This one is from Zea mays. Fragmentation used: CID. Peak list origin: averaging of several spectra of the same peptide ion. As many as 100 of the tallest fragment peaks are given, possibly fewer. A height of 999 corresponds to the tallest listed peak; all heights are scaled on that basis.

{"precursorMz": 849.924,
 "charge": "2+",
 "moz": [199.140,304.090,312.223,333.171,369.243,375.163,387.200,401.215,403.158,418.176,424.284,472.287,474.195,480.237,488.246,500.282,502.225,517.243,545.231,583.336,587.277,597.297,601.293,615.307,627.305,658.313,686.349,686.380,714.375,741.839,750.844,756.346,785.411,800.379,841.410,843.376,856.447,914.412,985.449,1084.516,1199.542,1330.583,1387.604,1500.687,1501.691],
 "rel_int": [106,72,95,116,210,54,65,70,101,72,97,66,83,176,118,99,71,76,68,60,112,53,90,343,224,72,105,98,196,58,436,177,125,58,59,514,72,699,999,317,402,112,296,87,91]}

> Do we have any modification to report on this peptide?
Negative.

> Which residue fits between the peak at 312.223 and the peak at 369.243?
Gap 57.020: glycine (G), residue mass 57.021.

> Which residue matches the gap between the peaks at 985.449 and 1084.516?
A residue mass of 99.068, that of valine (V), matches the observed gap of 99.067.

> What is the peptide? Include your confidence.
VVIGMDVAASEFFGEK
Est. probability: 0.99
Close rivals: none close

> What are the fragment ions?
199.140 b2; 304.090 internal GMD; 312.223 b3; 333.171 y3; 369.243 b4; 401.215 internal VIGM; 403.158 internal GMDV; 472.287 a5; 480.237 y4; 500.282 b5; 597.297 b6-H2O; 615.307 b6; 627.305 y5; 686.380 a7; 714.375 b7; 741.839 y14-H2O²⁺; 750.844 y14²⁺; 756.346 y6; 785.411 b8; 800.379 y15²⁺; 843.376 y7; 856.447 b9; 914.412 y8; 985.449 y9; 1084.516 y10; 1199.542 y11; 1330.583 y12; 1387.604 y13; 1500.687 y14; 1501.691 y14 iso1

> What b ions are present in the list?
b2, b3, b4, b5, b6, b7, b8 and b9.

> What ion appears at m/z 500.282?
Ion: b5. m/z: 500.282. Corresponds to the first 5 residues (VVIGM), charge 1+.

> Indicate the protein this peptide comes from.
Enolase 1 (ENO1, P26301), residues 246 to 261.